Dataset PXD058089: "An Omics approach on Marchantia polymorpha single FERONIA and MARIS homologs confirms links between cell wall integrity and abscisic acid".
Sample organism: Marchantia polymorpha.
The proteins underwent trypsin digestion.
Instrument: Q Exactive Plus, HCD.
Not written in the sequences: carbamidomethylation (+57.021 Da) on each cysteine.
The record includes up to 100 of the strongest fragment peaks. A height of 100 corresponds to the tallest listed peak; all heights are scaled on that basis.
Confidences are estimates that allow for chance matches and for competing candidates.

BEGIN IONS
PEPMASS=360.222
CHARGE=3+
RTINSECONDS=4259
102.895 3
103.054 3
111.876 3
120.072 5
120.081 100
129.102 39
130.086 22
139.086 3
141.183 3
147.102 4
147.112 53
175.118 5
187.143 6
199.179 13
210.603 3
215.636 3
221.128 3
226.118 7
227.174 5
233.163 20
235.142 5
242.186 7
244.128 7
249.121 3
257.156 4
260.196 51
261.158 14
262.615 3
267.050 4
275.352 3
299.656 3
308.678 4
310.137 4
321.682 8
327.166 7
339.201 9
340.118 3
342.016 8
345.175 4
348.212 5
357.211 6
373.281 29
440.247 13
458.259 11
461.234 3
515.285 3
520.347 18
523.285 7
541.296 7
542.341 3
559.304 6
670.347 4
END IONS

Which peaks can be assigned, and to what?
120.081 imm(F); 129.102 y1-18; 130.086 y1-17; 147.112 y1; 187.143 y3^2; 199.179 int. IL-28; 221.128 int. TF-28; 226.118 b2-18; 227.174 int. IL; 233.163 int. FI-28; 242.186 y2-18; 244.128 b2; 249.121 int. TF; 260.196 y2; 261.158 int. FI; 339.201 b3-18; 345.175 b6-17^2; 357.211 b3; 373.281 y3; 440.247 b4-18; 458.259 b4; 520.347 y4; 541.296 b5-18; 559.304 b5

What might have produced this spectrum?
DKLTTFILK [99%]

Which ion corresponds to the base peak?
The annotation at m/z 120.081 is imm(F), which stands for the immonium ion of phenylalanine.